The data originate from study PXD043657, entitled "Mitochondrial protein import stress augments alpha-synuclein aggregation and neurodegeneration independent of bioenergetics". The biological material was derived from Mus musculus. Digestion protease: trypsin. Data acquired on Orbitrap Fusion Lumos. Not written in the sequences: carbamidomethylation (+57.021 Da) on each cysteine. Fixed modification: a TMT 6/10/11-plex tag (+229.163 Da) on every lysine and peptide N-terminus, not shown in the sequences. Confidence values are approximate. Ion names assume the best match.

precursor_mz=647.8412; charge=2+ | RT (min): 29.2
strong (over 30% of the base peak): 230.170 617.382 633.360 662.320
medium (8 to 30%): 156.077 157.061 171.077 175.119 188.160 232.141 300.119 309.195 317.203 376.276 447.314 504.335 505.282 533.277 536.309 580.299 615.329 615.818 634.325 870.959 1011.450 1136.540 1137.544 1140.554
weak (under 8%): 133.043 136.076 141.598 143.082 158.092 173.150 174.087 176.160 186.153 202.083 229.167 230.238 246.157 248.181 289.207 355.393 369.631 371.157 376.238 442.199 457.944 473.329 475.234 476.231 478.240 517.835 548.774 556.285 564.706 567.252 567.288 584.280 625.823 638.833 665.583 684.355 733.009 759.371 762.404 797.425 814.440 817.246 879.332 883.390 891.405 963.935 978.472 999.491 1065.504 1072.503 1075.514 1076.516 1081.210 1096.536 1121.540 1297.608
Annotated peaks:
- 376.276: y1+
- 536.309: y2+
- 633.360: y3+
- 762.404: y4+
- 978.472: y6+
- 317.203: b1+
- 533.277: b3+
- 662.320: b4+
- 759.371: b5+
- 289.207: a1+
- 376.238: a2+
- 505.282: a3+
- 634.325: a4+
- 638.833: parent-H2O++
- 133.043: Imm-C(cam)
- 230.170: whole tag
Rank 1: SSEEPCK
Reliability: 0.99
Molecular formula: C48[13C]8H93N11[15N]2O19S | Theoretical neutral mass: 1293.6640 Da | Precursor error: +2.9 ppm | Matched intensity: 35% | Bonds covered: 5 of 6 | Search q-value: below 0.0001 | Source protein: Membrane protein MLC1 (Mlc1, Q8VHK5) | Location: 172-178 | Protein's organism: Mus musculus